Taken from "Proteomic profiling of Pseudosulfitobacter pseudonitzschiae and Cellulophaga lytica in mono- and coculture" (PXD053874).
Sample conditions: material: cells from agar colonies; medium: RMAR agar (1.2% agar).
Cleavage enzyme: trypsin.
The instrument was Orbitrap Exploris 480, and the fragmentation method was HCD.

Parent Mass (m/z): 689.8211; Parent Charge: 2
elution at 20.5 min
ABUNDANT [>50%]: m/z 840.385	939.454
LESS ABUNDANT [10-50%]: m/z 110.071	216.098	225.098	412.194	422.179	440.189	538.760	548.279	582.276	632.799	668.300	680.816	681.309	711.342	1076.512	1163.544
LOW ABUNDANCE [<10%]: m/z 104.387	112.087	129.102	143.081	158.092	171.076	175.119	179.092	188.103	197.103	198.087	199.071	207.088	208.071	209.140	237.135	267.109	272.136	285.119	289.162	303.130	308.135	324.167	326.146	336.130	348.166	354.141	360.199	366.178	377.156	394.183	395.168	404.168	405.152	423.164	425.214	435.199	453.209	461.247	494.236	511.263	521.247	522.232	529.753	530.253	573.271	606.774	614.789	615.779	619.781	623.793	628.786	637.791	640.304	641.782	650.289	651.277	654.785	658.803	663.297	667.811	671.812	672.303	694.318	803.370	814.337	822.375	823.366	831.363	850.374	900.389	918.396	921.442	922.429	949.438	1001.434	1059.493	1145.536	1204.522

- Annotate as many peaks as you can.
  m/z 175.119: y1 +R
m/z 289.162: y2 +N
m/z 360.199: y3 +A
m/z 461.247: y4 +T
m/z 548.279: y5 +S
m/z 711.342: y6 +Y
m/z 840.385: y7 +E
m/z 939.454: y8 +V
m/z 1076.512: y9 +H
m/z 538.760: y9^2
m/z 1163.544: y10 +S
m/z 582.276: y10^2
m/z 632.799: y11^2 +T
m/z 216.098: b2 +NT
m/z 303.130: b3 +S
m/z 440.189: b4 +H
m/z 668.300: b6 +VE
m/z 831.363: b7 +Y
m/z 918.396: b8 +S
m/z 1204.522: b11 +TAN
m/z 158.092: y1-NH3
m/z 272.136: y2-NH3
m/z 694.318: y6-NH3
m/z 822.375: y7-H2O
m/z 823.366: y7-NH3
m/z 921.442: y8-H2O
m/z 922.429: y8-NH3
m/z 1059.493: y9-NH3
m/z 529.753: y9-H2O^2
m/z 1145.536: y10-H2O
m/z 573.271: y10-H2O^2
m/z 623.793: y11-H2O^2
m/z 198.087: b2-H2O
m/z 199.071: b2-NH3
m/z 285.119: b3-H2O
m/z 422.179: b4-H2O
m/z 423.164: b4-NH3
m/z 521.247: b5-H2O
m/z 522.232: b5-NH3
m/z 650.289: b6-H2O
m/z 651.277: b6-NH3
m/z 814.337: b7-NH3
m/z 900.389: b8-H2O
m/z 1001.434: b9-H2O
m/z 188.103: a2
m/z 412.194: a4
m/z 640.304: a6
m/z 803.370: a7
m/z 680.816: p-H2O^2
m/z 681.309: p-NH3^2
m/z 197.103: internal SH-CO
m/z 207.088: internal SH-H2O
m/z 209.140: internal HV-CO
m/z 225.098: internal SH
m/z 237.135: internal HV
m/z 308.135: internal TSH-H2O
m/z 324.167: internal SHV
m/z 326.146: internal TSH
m/z 348.166: internal HVE-H2O
m/z 366.178: internal HVE
m/z 425.214: internal TSHV
m/z 453.209: internal SHVE
m/z 110.071: immonium H
m/z 112.087: immonium R-NH3
m/z 530.253: y9-H2O^2 13C

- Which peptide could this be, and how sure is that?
  NTSHVEYSTANR
Reliability: almost certain, 99%
Other contenders: none found